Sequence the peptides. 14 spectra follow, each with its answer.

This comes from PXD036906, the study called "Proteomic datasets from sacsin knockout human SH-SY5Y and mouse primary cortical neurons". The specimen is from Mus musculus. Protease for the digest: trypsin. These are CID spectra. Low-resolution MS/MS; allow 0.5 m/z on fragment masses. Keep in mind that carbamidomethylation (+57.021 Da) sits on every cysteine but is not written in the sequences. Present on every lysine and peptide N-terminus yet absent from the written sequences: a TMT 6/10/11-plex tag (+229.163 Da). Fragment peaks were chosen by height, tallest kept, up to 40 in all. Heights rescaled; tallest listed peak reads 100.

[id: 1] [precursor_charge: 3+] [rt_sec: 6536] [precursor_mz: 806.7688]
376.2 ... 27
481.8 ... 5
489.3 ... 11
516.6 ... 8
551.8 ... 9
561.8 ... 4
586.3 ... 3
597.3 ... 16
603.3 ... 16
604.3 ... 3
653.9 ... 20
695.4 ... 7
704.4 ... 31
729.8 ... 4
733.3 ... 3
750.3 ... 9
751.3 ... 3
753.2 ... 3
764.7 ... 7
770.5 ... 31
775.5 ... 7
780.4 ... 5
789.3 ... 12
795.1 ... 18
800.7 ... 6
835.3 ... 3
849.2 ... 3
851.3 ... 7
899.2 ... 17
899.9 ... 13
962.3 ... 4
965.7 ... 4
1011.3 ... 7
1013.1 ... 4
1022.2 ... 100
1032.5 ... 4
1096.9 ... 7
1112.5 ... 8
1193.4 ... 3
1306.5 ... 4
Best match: SAAYNLLCALTCTFNLK
P(correct): 0.99
Modifications: only the fixed ones; Molecular formula: C102[13C]8H178N24[15N]2O30S2; Monoisotopic mass: 2417.2853 Da; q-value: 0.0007; Protein: Neurofibromin (Nf1, Q04690); Position in protein: 1873-1889
Interpreted peaks:
mz,ion
1022.2,b(16)^2+
704.4,b(11)^2+
376.2,y(1)
653.9,b(10)^2+
899.2,y(13)^2+
597.3,b(9)^2+
603.3,y(3)
899.9,b(14)-18^2+ or b(14)-17^2+
489.3,y(2)
750.3,y(4)
1112.5,y(7)
851.3,y(5)
695.4,b(11)-18^2+
1011.3,y(6)
775.5,b(12)-18^2+
800.7,prec-18^3+
962.3,b(7)
1306.5,b(10)
561.8,b(8)^2+
965.7,b(15)^2+
1013.1,b(16)-18^2+
604.3,y(3) isotope
849.2,b(6)
586.3,y(3)-17
733.3,y(4)-17
1193.4,b(9)
751.3,y(4) isotope

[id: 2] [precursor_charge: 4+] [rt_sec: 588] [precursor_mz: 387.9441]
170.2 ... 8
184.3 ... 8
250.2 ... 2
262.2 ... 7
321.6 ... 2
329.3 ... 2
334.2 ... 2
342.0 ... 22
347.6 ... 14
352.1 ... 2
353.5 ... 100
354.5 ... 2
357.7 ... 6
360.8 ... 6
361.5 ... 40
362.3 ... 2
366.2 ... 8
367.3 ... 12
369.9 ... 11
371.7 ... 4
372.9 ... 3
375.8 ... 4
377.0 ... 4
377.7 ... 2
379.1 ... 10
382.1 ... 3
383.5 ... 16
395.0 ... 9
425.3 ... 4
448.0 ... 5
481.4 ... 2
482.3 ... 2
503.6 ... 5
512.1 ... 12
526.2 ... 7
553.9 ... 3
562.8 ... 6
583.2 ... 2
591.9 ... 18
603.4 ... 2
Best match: HCQRPDTYSR
P(correct): 0.99
Modifications: only the fixed ones; Molecular formula: C61[13C]4H102N21[15N]O20S; Monoisotopic mass: 1547.7466 Da; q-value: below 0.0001; Protein: Tuberin (Tsc2, Q61037); Position in protein: 1328-1337
Interpreted peaks:
mz,ion
591.9,y(9)^2+
383.5,prec-18^4+
367.3,b(1)
512.1,y(8)^2+
369.9,y(6)^2+
395.0,y(9)^3+
184.3,b(1)^2+
526.2,y(4)
262.2,y(2)
448.0,y(7)^2+
425.3,y(3)

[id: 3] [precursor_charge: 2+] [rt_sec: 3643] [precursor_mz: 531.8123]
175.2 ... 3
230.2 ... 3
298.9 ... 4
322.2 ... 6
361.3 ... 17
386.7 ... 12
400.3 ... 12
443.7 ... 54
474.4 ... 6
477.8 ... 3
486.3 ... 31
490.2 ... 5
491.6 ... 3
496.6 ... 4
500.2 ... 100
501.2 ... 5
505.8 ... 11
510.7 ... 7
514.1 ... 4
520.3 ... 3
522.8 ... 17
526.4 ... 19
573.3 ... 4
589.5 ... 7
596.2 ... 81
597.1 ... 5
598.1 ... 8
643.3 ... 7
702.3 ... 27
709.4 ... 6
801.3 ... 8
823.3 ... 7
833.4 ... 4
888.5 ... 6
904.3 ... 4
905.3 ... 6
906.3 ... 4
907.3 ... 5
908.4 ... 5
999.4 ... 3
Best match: MIVEVSR
P(correct): 0.90
Modifications: only the fixed ones; Molecular formula: C43[13C]4H84N11[15N]O13S; Monoisotopic mass: 1061.6106 Da; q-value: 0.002; Protein: Disco interacting protein 2 homolog C (Dip2c, E9PWR4); Position in protein: 1075-1081
Interpreted peaks:
mz,ion
702.3,y(6) or b(4)
361.3,y(3) or b(1)
522.8,prec-18^2+
801.3,b(5)
589.5,y(5)
888.5,b(6)
474.4,b(2)
490.2,y(4)
573.3,b(3)
175.2,y(1)

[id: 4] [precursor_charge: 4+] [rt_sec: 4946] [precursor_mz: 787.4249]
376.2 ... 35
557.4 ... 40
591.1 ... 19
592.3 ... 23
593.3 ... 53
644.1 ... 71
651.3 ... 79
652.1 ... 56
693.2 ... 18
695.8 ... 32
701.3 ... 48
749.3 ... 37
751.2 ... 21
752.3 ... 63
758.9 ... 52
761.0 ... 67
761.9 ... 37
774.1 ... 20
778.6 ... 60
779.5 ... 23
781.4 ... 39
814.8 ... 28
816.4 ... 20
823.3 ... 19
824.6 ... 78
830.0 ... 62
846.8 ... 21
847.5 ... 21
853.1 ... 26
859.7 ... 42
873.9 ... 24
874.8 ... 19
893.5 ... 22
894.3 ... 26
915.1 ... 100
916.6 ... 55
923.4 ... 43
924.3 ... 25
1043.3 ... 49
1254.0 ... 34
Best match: EQVDLETSAVQSETVPASASLLASQK
P(correct): 0.90
Modifications: only the fixed ones; Molecular formula: C129[13C]8H230N32[15N]2O49; Monoisotopic mass: 3145.6760 Da; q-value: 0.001; Protein: Poly(A) polymerase alpha (Papola, Q61183); Position in protein: 684-709
Interpreted peaks:
mz,ion
701.3,b(4)
923.4,b(15)^2+ or y(16)^2+
859.7,y(15)^2+
376.2,y(1)
873.9,b(14)^2+
751.2,y(13)^2+
816.4,y(14)^2+
591.1,y(3)
823.3,b(13)^2+

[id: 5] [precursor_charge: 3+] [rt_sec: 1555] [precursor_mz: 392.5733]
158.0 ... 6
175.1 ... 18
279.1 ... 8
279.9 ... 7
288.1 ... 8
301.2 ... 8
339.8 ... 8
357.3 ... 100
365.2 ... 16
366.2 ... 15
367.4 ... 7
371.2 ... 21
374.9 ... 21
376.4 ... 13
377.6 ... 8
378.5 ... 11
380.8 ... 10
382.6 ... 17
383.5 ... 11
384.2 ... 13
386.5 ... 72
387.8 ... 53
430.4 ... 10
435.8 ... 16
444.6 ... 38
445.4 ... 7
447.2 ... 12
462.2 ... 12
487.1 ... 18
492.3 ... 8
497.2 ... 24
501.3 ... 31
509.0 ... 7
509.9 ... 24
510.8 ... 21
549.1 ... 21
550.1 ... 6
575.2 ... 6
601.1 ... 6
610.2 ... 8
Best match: RGALSSSLR
P(correct): 0.99
Modifications: only the fixed ones; Molecular formula: C46[13C]4H91N16[15N]O15; Monoisotopic mass: 1174.6985 Da; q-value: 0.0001; Protein: IQ motif and SEC7 domain-containing protein 2 (Iqsec2, Q5DU25); Position in protein: 1127-1135
Interpreted peaks:
mz,ion
386.5,prec-18^3+
444.6,b(7)^2+
501.3,b(8)^2+
497.2,b(3)-17
549.1,y(5)
175.1,y(1)
435.8,b(7)-18^2+
462.2,y(4)
288.1,y(2)
492.3,b(8)-18^2+
550.1,y(5) isotope
158.0,y(1)-17

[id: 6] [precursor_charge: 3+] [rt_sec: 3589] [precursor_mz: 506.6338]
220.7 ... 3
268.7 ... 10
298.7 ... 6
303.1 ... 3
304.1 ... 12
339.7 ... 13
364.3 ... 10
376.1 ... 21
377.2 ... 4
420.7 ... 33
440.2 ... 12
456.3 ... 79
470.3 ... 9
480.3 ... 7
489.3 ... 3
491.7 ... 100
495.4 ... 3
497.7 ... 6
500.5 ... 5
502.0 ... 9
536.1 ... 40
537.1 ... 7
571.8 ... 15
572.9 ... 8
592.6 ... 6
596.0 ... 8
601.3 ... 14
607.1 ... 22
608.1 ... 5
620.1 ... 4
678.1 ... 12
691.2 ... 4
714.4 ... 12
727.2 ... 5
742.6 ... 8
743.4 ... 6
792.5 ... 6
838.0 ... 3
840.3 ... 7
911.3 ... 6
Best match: QQQLLAACK
P(correct): 0.99
Modifications: only the fixed ones; Molecular formula: C60[13C]8H118N16[15N]2O18S; Monoisotopic mass: 1516.8801 Da; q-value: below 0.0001; Protein: Arf-GAP with GTPase, ANK repeat and PH domain-containing protein 2 (Agap2, Q3UHD9); Position in protein: 566-574
Interpreted peaks:
mz,ion
491.7,b(7)^2+
456.3,b(6)^2+
536.1,y(2)
420.7,b(5)^2+
607.1,y(3)
376.1,y(1)
571.8,b(8)^2+
339.7,y(4)^2+
304.1,y(3)^2+
678.1,y(4)
364.3,b(4)^2+
268.7,y(2)^2+
537.1,y(2) isotope
840.3,b(5)
911.3,b(6)
727.2,b(4)
608.1,y(3) isotope
500.5,prec-18^3+
377.2,y(1) isotope

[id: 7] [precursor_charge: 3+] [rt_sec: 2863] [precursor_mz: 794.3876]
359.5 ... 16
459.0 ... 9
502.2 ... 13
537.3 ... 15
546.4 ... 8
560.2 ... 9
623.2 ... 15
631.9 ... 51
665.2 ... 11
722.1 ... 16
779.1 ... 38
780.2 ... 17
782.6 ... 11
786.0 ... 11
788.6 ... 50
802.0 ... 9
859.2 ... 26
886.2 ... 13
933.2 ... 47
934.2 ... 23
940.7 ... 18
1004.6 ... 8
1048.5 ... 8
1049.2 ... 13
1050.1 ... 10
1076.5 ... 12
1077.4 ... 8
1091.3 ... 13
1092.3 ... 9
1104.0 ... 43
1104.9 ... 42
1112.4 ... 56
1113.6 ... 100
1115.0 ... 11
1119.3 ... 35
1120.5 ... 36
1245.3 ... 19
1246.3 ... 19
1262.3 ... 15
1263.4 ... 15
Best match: GSQYGGPGWPVYGEEEAGRR
P(correct): 0.99
Modifications: only the fixed ones; Molecular formula: C102[13C]4H154N29[15N]O33; Monoisotopic mass: 2380.1399 Da; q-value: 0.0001
Interpreted peaks:
mz,ion
631.9,y(11)^2+
933.2,b(8)
1104.0,b(19)^2+
779.1,b(6)
1119.3,b(9)
859.2,b(7)-17 or y(16)^2+
934.2,b(8) isotope
940.7,y(17)^2+
780.2,b(6) isotope
722.1,b(5)
1262.3,y(11)
1263.4,y(11) isotope
502.2,b(3)
1049.2,y(9)-17
1091.3,a(9)
886.2,y(8)-17
665.2,b(4)
1050.1,y(9)-17 isotope
560.2,b(9)^2+
459.0,y(4)
802.0,y(14)^2+
1004.6,y(18)^2+

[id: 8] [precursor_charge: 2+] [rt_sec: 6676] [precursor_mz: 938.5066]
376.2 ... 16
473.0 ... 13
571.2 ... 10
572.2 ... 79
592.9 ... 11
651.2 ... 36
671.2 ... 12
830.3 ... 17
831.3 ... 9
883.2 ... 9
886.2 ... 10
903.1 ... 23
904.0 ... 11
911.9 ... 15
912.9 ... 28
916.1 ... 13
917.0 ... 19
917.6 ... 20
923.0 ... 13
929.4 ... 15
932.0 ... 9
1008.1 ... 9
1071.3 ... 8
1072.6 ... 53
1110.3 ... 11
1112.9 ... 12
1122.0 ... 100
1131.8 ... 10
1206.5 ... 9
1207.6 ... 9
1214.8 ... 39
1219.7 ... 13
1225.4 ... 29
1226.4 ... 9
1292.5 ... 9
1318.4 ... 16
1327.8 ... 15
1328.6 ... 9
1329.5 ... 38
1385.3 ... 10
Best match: QTVFYLEDYLTVR
P(correct): 0.90
Modifications: only the fixed ones; Molecular formula: C85[13C]4H135N18[15N]O25; Monoisotopic mass: 1874.9981 Da; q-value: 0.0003; Protein: Protein arginine N-methyltransferase 8 (Prmt8, Q6PAK3); Position in protein: 337-349
Interpreted peaks:
mz,ion
651.2,y(5)
1225.4,b(8)
1318.4,y(10)
929.4,prec-18^2+
1110.3,b(7)
1008.1,y(8)
1207.6,b(8)-18
1226.4,b(8) isotope

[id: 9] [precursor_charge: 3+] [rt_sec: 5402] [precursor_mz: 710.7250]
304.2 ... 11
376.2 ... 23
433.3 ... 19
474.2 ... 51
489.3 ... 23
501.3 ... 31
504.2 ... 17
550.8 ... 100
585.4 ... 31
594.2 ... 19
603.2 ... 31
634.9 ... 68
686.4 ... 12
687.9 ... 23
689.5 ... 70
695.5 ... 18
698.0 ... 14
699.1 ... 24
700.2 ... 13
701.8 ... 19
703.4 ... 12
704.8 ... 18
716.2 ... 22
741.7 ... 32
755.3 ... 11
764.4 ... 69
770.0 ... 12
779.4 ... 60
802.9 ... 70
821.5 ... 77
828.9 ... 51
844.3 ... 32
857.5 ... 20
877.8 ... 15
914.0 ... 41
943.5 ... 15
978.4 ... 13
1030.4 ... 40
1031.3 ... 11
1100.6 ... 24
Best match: SLDTLQNVSVQLEGLER
P(correct): 0.99
Modifications: only the fixed ones; Molecular formula: C88[13C]4H157N24[15N]O32; Monoisotopic mass: 2129.1531 Da; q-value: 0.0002; Protein: Protein Daple (Ccdc88c, Q6VGS5); Position in protein: 678-694
Interpreted peaks:
mz,ion
550.8,b(8)^2+
764.4,b(12)^2+
634.9,b(10)-18^2+
828.9,b(13)^2+
474.2,y(4)
914.0,b(15)^2+
1030.4,y(9)
844.3,y(7)
501.3,b(7)^2+
603.2,y(5)
585.4,b(9)-18^2+
1100.6,b(8)
716.2,y(6)
857.5,b(14)^2+
594.2,b(9)^2+
704.8,prec-18^3+
943.5,y(8)
978.4,b(16)^2+
686.4,y(12)^2+
1031.3,y(9) isotope
755.3,b(12)-18^2+
304.2,y(2)

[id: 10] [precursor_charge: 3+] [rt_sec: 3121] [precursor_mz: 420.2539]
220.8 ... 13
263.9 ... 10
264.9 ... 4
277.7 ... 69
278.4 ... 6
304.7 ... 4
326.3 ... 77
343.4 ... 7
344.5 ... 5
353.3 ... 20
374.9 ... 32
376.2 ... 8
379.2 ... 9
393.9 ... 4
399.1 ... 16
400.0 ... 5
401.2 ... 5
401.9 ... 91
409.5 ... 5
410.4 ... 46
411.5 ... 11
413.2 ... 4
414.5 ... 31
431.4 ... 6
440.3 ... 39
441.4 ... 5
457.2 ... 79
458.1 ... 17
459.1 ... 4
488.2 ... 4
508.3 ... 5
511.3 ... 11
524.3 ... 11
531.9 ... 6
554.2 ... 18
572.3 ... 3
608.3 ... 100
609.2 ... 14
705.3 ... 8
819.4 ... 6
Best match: LNPPPAPPAR
P(correct): 0.99
Modifications: only the fixed ones; Molecular formula: C55[13C]4H96N15[15N]O14; Monoisotopic mass: 1257.7396 Da; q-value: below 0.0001; Protein: WAS/WASL-interacting protein family member 3 (Wipf3, P0C7L0); Position in protein: 382-391
Interpreted peaks:
mz,ion
608.3,y(6)
401.9,y(8)^2+
457.2,b(2)
410.4,b(6)^2+
440.3,y(4)
374.9,b(5)^2+
414.5,prec-18^3+
353.3,y(7)^2+
554.2,b(3)
458.1,b(2) isotope
609.2,y(6) isotope
220.8,y(4)^2+
511.3,y(5)
705.3,y(7)
819.4,b(6)
441.4,y(4) isotope
304.7,y(6)^2+

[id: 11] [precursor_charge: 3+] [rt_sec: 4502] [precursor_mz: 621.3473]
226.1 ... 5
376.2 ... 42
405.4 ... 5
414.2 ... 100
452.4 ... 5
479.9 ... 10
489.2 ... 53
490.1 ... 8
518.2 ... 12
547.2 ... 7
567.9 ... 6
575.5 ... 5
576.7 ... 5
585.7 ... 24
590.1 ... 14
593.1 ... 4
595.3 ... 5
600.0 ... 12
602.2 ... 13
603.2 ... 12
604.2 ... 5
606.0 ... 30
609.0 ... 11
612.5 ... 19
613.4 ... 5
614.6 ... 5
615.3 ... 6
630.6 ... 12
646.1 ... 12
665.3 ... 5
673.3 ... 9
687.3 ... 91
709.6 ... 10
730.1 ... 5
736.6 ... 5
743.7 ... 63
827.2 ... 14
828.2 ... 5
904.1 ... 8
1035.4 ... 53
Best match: SQAWSDMPQIIK
P(correct): 0.99
Modifications: only the fixed ones; Molecular formula: C78[13C]8H138N18[15N]2O23S; Monoisotopic mass: 1861.0173 Da; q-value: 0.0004; Protein: Capping protein inhibiting regulator of actin like (Cracdl, E9Q3M9); Position in protein: 1164-1175
Interpreted peaks:
mz,ion
414.2,y(5)^2+
687.3,b(10)^2+
743.7,b(11)^2+
489.2,y(2)
1035.4,b(7)
376.2,y(1)
827.2,y(5)
602.2,y(3)
630.6,b(9)^2+
518.2,b(7)^2+
709.6,y(10)^2+
479.9,y(6)^2+
490.1,y(2) isotope
904.1,b(6)
615.3,prec-18^3+
828.2,y(5) isotope

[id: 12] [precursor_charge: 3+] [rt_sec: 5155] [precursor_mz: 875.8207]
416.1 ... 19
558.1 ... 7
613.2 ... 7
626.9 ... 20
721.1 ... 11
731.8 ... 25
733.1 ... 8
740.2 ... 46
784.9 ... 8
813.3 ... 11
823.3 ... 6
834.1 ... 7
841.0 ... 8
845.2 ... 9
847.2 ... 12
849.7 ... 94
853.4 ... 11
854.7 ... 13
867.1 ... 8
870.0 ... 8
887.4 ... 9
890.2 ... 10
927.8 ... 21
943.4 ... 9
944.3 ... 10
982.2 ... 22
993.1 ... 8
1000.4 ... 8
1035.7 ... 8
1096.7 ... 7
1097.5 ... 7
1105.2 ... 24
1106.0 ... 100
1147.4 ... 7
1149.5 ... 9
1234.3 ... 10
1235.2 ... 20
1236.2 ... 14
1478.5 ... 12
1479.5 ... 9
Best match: WPQVLFFPEGTCSNKK
P(correct): 0.99
Modifications: only the fixed ones; Molecular formula: C114[13C]12H192N25[15N]3O30S; Monoisotopic mass: 2624.4394 Da; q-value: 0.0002; Protein: Lysophospholipid acyltransferase LPCAT4 (Lpcat4, Q6NVG1); Position in protein: 195-210
Interpreted peaks:
mz,ion
1106.0,y(15)^2+
740.2,b(4) or y(9)^2+
626.9,y(7)^2+
416.1,b(1)
1478.5,y(9)
847.2,y(3)
813.3,y(10)^2+
853.4,b(5)
1234.3,y(7)-18
890.2,b(13)^2+
943.4,y(12)^2+
1479.5,y(9) isotope
887.4,y(11)^2+
1000.4,b(6)
993.1,y(13)^2+
733.1,y(2)
613.2,a(3)
1147.4,b(7)

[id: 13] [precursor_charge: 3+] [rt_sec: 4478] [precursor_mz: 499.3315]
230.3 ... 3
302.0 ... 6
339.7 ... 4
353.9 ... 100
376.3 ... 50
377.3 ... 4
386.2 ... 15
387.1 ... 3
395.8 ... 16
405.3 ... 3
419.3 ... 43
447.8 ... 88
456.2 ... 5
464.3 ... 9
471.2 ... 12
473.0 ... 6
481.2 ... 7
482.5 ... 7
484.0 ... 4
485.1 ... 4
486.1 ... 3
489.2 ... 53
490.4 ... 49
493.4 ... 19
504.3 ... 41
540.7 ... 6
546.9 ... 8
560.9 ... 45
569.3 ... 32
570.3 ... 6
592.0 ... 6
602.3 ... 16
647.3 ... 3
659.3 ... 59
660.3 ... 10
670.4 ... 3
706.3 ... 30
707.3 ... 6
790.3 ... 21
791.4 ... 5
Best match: LLIHMGLLK
P(correct): 0.99
Modifications: only the fixed ones; Molecular formula: C65[13C]8H128N14[15N]2O14S; Monoisotopic mass: 1494.9726 Da; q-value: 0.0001; Protein: Ran GTPase-activating protein 1 (Rangap1, P46061); Position in protein: 518-526
Interpreted peaks:
mz,ion
353.9,b(4)^2+
447.8,b(6)^2+
659.3,y(4)
489.2,y(2)
376.3,y(1)
560.9,b(8)^2+
419.3,b(5)^2+
504.3,b(7)^2+
569.3,b(3)
706.3,b(4)
790.3,y(5)
493.4,prec-18^3+
395.8,y(5)^2+
602.3,y(3)
471.2,y(2)-18
660.3,y(4) isotope
464.3,y(6)^2+
570.3,b(3) isotope
707.3,b(4) isotope
456.2,b(2)
791.4,y(5) isotope
377.3,y(1) isotope

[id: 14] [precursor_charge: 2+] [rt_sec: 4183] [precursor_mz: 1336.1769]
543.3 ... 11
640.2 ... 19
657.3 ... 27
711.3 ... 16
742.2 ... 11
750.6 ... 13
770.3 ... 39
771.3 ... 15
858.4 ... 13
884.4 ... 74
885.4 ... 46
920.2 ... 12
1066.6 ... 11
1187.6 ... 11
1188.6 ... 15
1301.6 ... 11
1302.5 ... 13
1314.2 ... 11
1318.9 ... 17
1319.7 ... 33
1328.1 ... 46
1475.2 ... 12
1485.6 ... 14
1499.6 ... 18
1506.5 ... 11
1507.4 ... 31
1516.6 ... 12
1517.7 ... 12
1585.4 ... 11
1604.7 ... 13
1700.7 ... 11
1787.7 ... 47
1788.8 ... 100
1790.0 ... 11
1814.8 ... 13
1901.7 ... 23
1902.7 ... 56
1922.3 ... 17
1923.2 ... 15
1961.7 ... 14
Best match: NAQNINPSSSQNSQNFATYK
P(correct): 0.99
Modifications: only the fixed ones; Molecular formula: C108[13C]8H181N31[15N]2O39; Monoisotopic mass: 2670.3404 Da; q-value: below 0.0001; Protein: Glutamate receptor 2 (Gria2, P23819); Position in protein: 851-870
Interpreted peaks:
mz,ion
884.4,b(6)
1787.7,y(14)
1328.1,prec-17^2+
885.4,b(6) isotope
770.3,b(5)
657.3,b(4)
1901.7,y(15)
640.2,y(3) or b(4)-17
1499.6,y(11)-17
711.3,y(4)
771.3,b(5) isotope
858.4,y(5)
1517.7,y(11) isotope
1516.6,y(11)
543.3,b(3)
1301.6,y(9)
1187.6,y(8)
742.2,a(5)